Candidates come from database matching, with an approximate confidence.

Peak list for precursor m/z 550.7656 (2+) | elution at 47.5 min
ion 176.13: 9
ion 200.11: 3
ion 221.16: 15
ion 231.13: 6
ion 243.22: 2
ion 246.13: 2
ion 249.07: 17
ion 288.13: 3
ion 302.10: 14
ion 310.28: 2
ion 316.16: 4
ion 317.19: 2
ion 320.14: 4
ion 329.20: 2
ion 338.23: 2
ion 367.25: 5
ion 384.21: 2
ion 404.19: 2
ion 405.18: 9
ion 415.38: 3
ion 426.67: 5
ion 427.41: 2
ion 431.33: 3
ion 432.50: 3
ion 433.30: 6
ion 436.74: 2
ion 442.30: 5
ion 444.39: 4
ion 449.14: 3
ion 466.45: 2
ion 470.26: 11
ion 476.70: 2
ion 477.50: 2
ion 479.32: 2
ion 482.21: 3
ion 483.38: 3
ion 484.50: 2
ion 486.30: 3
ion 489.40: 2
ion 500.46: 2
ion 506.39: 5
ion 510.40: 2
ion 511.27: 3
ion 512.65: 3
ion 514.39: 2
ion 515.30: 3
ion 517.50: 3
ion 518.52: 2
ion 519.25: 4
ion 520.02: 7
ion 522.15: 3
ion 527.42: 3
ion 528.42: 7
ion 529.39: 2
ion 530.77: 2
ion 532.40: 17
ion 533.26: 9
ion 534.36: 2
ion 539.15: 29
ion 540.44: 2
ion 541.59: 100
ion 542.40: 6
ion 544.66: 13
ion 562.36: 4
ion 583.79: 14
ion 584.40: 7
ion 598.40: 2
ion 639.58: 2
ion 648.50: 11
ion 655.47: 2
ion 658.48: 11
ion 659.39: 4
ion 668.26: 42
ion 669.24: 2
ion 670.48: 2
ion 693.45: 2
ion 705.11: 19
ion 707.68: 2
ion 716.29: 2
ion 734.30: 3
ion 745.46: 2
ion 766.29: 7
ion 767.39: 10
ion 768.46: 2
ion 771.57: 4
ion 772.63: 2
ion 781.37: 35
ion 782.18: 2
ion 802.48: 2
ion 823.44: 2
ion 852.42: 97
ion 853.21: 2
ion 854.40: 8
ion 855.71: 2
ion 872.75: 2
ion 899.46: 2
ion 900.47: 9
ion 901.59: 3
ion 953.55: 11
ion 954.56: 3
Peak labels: {"y2": 310.28, "y3": 367.25, "y4": 482.21, "y5": 539.15, "y6": 668.26, "y7": 781.37, "y8": 852.42, "y9": 953.55, "b2": 249.07, "b3": 320.14, "b4": 433.30, "b5": 562.36, "b7": 734.30, "b2-H2O": 231.13, "b3-H2O": 302.10, "a2": 221.16, "a4": 405.18, "precursor-H2O^2": 541.59, "y6 iso1": 669.24, "y7 iso1": 782.18, "y9 iso1": 954.56}
Peptide: FTAIEGDGYK, probability 99%
Modifications: none | Formula: C50H73N11O17 | Share of listed intensity explained: 55% | Backbone bonds with an ion: 8 of 9 | From protein: Cold shock protein CspD (cspD, P51777) | Protein positions: 30-39 | Species: Bacillus subtilis | Order taken from the database: Y9-K10

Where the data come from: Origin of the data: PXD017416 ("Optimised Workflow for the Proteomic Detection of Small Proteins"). The sample comes from Bacillus subtilis subsp. subtilis str. 168. The sample: strain: 168 trp+; material: cells; extract: trypsin digest; method: LTQ Orbitrap Elite, CID. The digesting enzyme was trypsin. Dissociation method: CID. Fragments were measured at unit resolution, so match them within 0.5 m/z.